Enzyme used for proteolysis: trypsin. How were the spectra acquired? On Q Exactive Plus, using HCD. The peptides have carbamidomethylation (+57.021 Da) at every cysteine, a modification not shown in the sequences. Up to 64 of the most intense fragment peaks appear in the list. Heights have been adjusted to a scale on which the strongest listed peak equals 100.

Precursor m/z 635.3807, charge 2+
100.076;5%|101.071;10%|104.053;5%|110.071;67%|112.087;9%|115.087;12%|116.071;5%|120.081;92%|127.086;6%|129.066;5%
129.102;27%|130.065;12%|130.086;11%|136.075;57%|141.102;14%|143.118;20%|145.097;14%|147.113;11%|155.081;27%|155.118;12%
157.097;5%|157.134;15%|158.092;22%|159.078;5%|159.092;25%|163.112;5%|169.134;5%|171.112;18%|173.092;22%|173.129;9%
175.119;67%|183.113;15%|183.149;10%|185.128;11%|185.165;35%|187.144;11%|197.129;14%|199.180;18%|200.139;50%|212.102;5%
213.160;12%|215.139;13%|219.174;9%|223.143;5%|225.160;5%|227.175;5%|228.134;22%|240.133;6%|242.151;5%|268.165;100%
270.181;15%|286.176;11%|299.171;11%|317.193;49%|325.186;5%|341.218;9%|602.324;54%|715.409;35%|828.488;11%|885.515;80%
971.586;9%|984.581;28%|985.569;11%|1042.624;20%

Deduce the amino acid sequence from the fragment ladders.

A precursor at m/z 635.3807 with charge 2+ means a neutral mass of 1268.747 Da.

y ladder as read from the C-terminus, with water plus a proton (19.018) as the base:
y1 175.119: +156.101 = R
y3 317.193: +142.074 = tentatively A + A
y? 602.324: +285.131 = possibly E + R, or V + W
y? 715.409: +113.085 = L/I
y? 828.488: +113.079 = L/I
y? 885.515: +57.027 = G
y? 984.581: +99.066 = V
The gap from the last y ion to the whole peptide (MH+) is 285.17, which corresponds to an unresolved gap

b ions, from the N-terminus, starting at a proton (1.007):
b2 173.092: +172.085 = possibly A + T
b3 286.176: +113.084 = L/I

Reading, N- to C-terminus: [172.085]LVGLL[285.131][142.074]R (unresolved stretches are given as masses). Mass does not tell L from I, so L stands for either.

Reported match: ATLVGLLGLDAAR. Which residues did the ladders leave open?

Gap 172.085 -> AT (172.085)
Gap 285.131 -> GLD (285.132)
Gap 142.074 -> AA (142.074)
Total: 1268.745 Da calculated, 1268.747 Da from the precursor.

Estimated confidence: very strong
Ions assigned: 112.09 [immonium R-NH3] | 145.10 [a2] | 155.08 [b2-H2O] | 158.09 [y1-NH3] | 173.09 [b2] | 175.12 [y1] | 268.17 [b3-H2O] | 270.18 [internal-LVG] | 286.18 [b3] | 317.19 [y3] | 341.22 [internal-GLLG] | 602.32 [y6] | 715.41 [y7] | 828.49 [y8] | 885.52 [y9] | 984.58 [y10]